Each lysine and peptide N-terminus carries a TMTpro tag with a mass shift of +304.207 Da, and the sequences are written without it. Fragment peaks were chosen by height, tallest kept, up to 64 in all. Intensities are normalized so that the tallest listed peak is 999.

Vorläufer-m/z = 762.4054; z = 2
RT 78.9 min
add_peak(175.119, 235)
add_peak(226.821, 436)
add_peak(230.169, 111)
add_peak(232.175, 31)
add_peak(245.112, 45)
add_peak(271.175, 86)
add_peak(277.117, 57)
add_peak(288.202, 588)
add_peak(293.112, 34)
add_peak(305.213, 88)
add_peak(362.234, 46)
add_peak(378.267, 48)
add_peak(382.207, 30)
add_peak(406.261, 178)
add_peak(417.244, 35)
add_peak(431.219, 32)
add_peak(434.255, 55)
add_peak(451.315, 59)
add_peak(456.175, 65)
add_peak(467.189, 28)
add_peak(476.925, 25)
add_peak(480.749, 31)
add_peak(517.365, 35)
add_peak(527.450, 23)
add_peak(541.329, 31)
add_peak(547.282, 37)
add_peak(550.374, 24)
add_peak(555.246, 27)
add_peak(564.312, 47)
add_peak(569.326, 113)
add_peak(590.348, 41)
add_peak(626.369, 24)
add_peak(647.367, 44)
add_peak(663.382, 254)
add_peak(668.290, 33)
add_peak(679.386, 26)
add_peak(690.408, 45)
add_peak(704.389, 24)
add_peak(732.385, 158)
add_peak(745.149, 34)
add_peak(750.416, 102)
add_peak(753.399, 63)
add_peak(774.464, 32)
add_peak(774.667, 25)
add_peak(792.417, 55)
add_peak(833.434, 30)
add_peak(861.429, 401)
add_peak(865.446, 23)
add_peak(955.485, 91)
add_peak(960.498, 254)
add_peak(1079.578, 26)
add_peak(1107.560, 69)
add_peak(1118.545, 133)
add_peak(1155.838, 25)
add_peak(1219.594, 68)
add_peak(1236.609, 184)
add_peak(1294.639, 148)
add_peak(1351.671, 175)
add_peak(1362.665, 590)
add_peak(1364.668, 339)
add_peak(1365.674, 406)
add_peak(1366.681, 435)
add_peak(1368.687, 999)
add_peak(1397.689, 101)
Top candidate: TYYEVFEIR (confidence 99%)
Elemental formula: C66[13C]7H107N13[15N]2O20
Share of listed intensity explained: 40%
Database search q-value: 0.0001
Order not fixed by the main ion series: none
Interpreted peaks: y1 at 175.119, y2 at 288.202, y3 at 417.244, y4 at 564.312, y5 at 663.382, y6 at 792.417, y7 at 955.485, y8 at 1118.545, b1 at 406.261, b2 at 569.326, b3 at 732.385, b4 at 861.429, b5 at 960.498, b6 at 1107.560, b7 at 1236.609, y2-NH3 at 271.175, y4-NH3 at 547.282, a1 at 378.267, a2 at 541.329, a3 at 704.389, a4 at 833.434, precursor-H2O++ at 753.399, internal YYE at 456.175, internal YYEV at 555.246, intact tag at 305.213

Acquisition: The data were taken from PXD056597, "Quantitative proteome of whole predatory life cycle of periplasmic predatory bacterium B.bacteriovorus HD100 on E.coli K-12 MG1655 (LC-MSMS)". Sample from Bdellovibrio bacteriovorus HD100. Sample details: strain: HD100 and K-12 MG1655; material: cell pellet; genotype: wild type; medium: Ca/HEPES buffer. Cleaved with trypsin. Data acquired on Orbitrap Fusion Lumos.